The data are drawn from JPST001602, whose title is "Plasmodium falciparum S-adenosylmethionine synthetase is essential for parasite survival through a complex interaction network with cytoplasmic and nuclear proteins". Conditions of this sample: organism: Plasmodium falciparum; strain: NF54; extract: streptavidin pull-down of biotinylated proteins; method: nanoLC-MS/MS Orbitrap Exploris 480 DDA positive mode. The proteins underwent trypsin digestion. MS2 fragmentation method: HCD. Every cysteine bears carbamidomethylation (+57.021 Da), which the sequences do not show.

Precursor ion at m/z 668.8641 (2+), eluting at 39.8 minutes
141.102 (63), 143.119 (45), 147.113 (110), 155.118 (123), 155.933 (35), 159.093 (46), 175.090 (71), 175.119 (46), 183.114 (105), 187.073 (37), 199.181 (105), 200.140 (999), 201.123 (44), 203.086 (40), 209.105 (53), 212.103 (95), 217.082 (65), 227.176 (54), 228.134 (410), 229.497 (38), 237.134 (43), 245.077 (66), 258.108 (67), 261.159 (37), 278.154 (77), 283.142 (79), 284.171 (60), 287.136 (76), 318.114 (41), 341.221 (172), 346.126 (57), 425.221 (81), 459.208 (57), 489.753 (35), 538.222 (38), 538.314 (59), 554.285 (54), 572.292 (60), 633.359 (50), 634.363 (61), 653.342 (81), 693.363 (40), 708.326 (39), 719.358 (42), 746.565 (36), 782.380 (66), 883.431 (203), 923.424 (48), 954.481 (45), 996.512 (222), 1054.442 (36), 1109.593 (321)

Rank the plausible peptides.
NILLTEDLFMK (prob. 99%)

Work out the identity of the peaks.
200.14: a2, 228.13: b2, 1109.59: y9, 996.51: y8, 883.43: y7, 341.22: b3, 147.11: y1, 199.18: IL-CO internal, 425.22: y3, 653.34: y5, 278.15: y2, 782.38: y6, 245.08: ED internal, 217.08: ED-CO internal, 538.31: y4, 459.21: LTED internal, 346.13: TED internal, 227.18: IL internal, 261.16: LF internal, 489.75: y8-H2O(2+)

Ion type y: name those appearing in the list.
y1, y2, y3, y4, y5, y6, y7, y8 and y9.

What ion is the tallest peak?
m/z 200.140 is labelled a2, which refers to the first 2 residues (NI), charge 1+, minus CO.